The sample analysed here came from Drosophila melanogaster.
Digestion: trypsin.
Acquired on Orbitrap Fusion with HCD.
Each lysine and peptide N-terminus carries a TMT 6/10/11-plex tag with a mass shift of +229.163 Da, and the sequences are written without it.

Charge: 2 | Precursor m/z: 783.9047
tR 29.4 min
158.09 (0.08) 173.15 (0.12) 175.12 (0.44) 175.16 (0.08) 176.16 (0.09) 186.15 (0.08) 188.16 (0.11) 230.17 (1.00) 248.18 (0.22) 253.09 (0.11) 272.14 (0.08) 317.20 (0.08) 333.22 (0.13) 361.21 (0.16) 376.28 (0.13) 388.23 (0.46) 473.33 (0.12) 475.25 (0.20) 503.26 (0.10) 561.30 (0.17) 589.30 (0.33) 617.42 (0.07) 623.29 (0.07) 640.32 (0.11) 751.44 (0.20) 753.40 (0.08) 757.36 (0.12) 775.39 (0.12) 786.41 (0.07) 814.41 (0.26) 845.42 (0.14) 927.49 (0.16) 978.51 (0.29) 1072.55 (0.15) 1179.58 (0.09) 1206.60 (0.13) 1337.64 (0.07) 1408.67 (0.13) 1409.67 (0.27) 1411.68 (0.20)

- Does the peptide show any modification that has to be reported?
  No reportable modification.

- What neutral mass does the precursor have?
  With 1.00728 as the proton mass, (m/z − 1.00728) × 2 = 1565.795 Da.

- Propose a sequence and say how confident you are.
  MNNPQLHDVNR
Confidence: 0.99

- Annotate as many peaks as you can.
  158.09 [y1-NH3], 175.12 [y1], 230.17 [cleaved tag], 253.09 [int HD], 272.14 [y2-NH3], 333.22 [a1], 361.21 [b1], 388.23 [y3], 475.25 [b2], 503.26 [y4], 561.30 [a3], 589.30 [b3], 623.29 [y5-NH3], 640.32 [y5], 753.40 [y6], 775.39 [p-NH3^2], 786.41 [a5], 814.41 [b5], 927.49 [b6], 978.51 [y8], 1179.58 [b8], 1206.60 [y10]

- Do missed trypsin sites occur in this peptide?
  No.